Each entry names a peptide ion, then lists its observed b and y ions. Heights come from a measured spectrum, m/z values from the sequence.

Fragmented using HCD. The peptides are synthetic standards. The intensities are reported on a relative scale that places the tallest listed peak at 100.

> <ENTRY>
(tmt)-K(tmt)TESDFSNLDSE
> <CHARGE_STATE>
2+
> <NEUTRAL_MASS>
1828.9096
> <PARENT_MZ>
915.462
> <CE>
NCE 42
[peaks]
148.060,67 = y(1)
235.092,50 = y(2)
583.827,92 = b(6)++
587.428,83 = b(1)
627.343,75 = b(7)++
684.364,58 = b(8)++
688.476,8 = b(2)
817.518,25 = b(3)
904.550,17 = b(4)
1019.577,100 = b(5)
//

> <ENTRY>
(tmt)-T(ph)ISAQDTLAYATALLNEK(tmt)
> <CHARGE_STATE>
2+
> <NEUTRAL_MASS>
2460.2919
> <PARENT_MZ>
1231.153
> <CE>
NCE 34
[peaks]
376.276,100 = y(1)
411.184,74 = b(1)
505.318,42 = y(2)
619.361,88 = y(3)
682.337,15 = b(4)
732.445,75 = y(4)
810.396,34 = b(5)
845.529,50 = y(5)
916.567,49 = y(6)
925.423,42 = b(6)
1017.614,52 = y(7)
1088.651,70 = y(8)
1251.715,49 = y(9)
1322.752,45 = y(10)
1536.883,36 = y(12)
1651.910,18 = y(13)
//

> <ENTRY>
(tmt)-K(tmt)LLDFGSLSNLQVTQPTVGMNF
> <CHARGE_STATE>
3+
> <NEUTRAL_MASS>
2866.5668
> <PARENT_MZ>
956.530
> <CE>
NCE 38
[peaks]
166.086,5 = y(1)
280.129,15 = y(2)
464.815,35 = b(4)++
538.349,5 = b(5)++
566.860,7 = b(6)++
567.260,3 = y(5)
587.428,10 = b(1)
610.376,36 = b(7)++
666.918,30 = b(8)++
700.512,6 = b(2)
710.434,46 = b(9)++
765.360,11 = y(7)
767.456,100 = b(10)++
813.596,6 = b(3)
823.998,57 = b(11)++
888.027,52 = b(12)++
928.623,21 = b(4)
937.561,10 = b(13)++
1052.114,3 = b(15)++
1075.692,5 = b(5)
1219.745,6 = b(7)
1332.829,6 = b(8)
1419.861,4 = b(9)
1533.904,5 = b(10)
//

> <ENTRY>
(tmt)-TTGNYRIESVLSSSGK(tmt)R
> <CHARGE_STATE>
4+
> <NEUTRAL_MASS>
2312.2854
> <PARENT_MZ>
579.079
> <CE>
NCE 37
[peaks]
175.119,43 = y(1)
461.751,29 = b(6)++
482.293,14 = y(7)++
489.287,14 = b(3)
575.343,100 = y(9)++
582.814,29 = b(8)++
603.330,57 = b(4)
626.330,43 = b(9)++
639.864,71 = y(10)++
675.864,57 = b(10)++
696.406,71 = y(11)++
713.732,57 = b(16)+++
732.406,29 = b(11)++
766.393,14 = b(5)
//

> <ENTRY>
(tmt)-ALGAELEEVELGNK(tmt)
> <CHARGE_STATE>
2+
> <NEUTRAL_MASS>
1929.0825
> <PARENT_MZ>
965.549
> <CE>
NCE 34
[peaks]
301.207,100 = b(1)
376.276,51 = y(1)
414.291,71 = b(2)
471.313,39 = b(3)
490.319,26 = y(2)
542.350,39 = b(4)
547.340,80 = y(3)
660.424,54 = y(4)
671.393,64 = b(5)
784.477,31 = b(6)
789.467,37 = y(5)
815.448,2 = y(13)++
888.535,25 = y(6)
913.519,30 = b(7)
1017.578,18 = y(7)
1042.562,28 = b(8)
1141.630,18 = b(9)
1146.620,15 = y(8)
1259.704,12 = y(9)
1270.673,17 = b(10)
1383.757,5 = b(11)
1388.747,5 = y(10)
1440.778,2 = b(12)
1516.806,6 = y(12)
1554.821,2 = b(13)
1629.890,3 = y(13)
//

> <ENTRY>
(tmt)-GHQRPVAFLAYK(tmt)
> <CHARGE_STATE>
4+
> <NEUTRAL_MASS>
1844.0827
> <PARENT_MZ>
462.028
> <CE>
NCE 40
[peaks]
269.159,1 = b(5)+++
270.173,5 = y(2)++
276.658,1 = b(3)++
287.192,4 = b(1)
354.709,16 = b(4)++
376.276,100 = y(1)
403.235,3 = b(5)++
424.251,8 = b(2)
452.769,31 = b(6)++
488.288,85 = b(7)++
539.339,74 = y(2)
552.309,6 = b(3)
561.822,68 = b(8)++
610.376,37 = y(3)
618.364,14 = b(9)++
653.883,2 = b(10)++
708.410,2 = b(4)
723.460,2 = y(4)
904.531,1 = b(6)
975.569,8 = b(7)
1122.637,7 = b(8)
//

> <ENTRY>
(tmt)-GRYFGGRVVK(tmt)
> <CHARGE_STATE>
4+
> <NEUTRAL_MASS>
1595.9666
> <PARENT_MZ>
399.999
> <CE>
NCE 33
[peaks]
222.150,28 = b(2)++
287.192,6 = b(1)
303.682,2 = b(3)++
331.213,2 = y(7)+++
341.861,26 = b(7)+++
374.884,7 = b(8)+++
376.276,100 = y(1)
377.216,3 = b(4)++
394.271,9 = y(5)++
405.727,5 = b(5)++
407.907,4 = b(9)+++
422.782,95 = y(6)++
434.237,14 = b(6)++
475.344,40 = y(2)
496.316,57 = y(7)++
574.413,17 = y(3)
577.848,23 = y(8)++
611.356,2 = b(9)++
//